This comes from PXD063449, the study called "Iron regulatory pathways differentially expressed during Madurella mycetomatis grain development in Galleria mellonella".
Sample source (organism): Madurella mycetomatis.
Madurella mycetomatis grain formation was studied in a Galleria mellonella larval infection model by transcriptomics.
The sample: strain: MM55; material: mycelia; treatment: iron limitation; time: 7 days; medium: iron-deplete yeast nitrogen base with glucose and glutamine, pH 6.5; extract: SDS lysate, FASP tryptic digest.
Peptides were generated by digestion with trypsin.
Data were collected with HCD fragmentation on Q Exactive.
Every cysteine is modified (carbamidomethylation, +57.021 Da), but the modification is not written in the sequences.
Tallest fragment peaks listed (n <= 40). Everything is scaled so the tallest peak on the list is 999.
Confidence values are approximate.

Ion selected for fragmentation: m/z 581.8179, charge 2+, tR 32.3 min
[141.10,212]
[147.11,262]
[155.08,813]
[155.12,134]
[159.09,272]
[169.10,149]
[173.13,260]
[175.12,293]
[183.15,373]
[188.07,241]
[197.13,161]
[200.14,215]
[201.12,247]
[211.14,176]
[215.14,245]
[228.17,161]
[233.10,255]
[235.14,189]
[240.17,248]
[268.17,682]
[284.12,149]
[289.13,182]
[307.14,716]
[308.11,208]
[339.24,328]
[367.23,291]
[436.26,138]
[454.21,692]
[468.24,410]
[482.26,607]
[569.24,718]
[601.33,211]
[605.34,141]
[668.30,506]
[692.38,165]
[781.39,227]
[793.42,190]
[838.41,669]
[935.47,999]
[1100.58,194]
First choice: KVPGIVDFCK
Reliability: 99%
Also possible: none found
Modified residues: only the fixed ones; Elemental formula: C53H87N13O14S; Monoisotopic mass: 1161.6216 Da; Error: -0.3 ppm; Explained intensity: 64%; Bonds covered: 8 of 9; Measured neutral mass: 1161.621 Da; Order taken from the database: K1-V2
Peak assignments: {"y1": 147.11, "y2": 307.14, "y3": 454.21, "y4": 569.24, "y5": 668.30, "y6": 781.39, "y7": 838.41, "y8": 935.47, "y8++": 468.24, "b2": 228.17, "y2-H2O": 289.13, "b2-NH3": 211.14, "int(PG)": 155.08, "int(VP)": 197.13, "int(PGI)": 268.17, "int(FC)": 308.11, "int(VPGI)": 367.23, "int(PGIVD)": 482.26}